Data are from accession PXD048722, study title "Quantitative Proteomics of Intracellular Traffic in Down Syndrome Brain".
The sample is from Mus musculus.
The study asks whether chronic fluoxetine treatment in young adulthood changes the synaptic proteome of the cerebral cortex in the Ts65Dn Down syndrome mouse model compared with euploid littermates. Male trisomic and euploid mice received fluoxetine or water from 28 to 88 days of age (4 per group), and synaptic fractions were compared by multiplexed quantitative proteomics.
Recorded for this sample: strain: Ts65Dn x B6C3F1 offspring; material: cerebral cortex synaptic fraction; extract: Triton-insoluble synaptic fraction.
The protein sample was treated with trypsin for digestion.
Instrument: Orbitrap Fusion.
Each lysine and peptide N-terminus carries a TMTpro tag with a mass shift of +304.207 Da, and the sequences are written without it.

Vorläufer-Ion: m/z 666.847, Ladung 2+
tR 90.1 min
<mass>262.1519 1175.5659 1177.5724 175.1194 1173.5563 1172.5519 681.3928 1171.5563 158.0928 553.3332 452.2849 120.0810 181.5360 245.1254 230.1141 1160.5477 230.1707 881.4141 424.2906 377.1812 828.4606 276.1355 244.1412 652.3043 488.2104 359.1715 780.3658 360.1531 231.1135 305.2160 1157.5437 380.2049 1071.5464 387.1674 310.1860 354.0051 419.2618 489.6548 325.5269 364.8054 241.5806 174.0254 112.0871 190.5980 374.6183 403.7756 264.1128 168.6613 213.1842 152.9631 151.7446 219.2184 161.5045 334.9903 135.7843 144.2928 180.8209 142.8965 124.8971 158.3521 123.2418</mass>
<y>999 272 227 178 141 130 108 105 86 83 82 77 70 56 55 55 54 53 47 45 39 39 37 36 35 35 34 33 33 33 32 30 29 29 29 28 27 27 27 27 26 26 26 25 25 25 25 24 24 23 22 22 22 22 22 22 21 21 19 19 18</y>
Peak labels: y1 +R 175.12, y2 +S 262.15, y3 +D 377.18, y5 +FQ 652.30, y6 +Q 780.37, y7 +T 881.41, b1 +F 452.28, b2 +T 553.33, b3 +Q 681.39, b4 +F 828.46, b6 +QD 1071.55, y1-NH3 158.09, y2-H2O 244.14, y2-NH3 245.13, y3-H2O 359.17, y3-NH3 360.15, y4-NH3 488.21, a1 424.29, internal TQ 230.11, internal QF 276.14, immonium R-NH3 112.09, immonium F 120.08, whole tag 305.22
Top hit: FTQFQDSR (99%)
Modified residues: only the fixed ones; Molecular formula: C53[13C]7H90N14[15N]2O18; Monoisotopic mass: 1331.6795 Da; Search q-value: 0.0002; Protein match: Gamma-aminobutyric acid type B receptor subunit 2 (Gabbr2, Q80T41); Residues: 427-434; Observed mass: 1331.679 Da; Order not shown by the fragments: none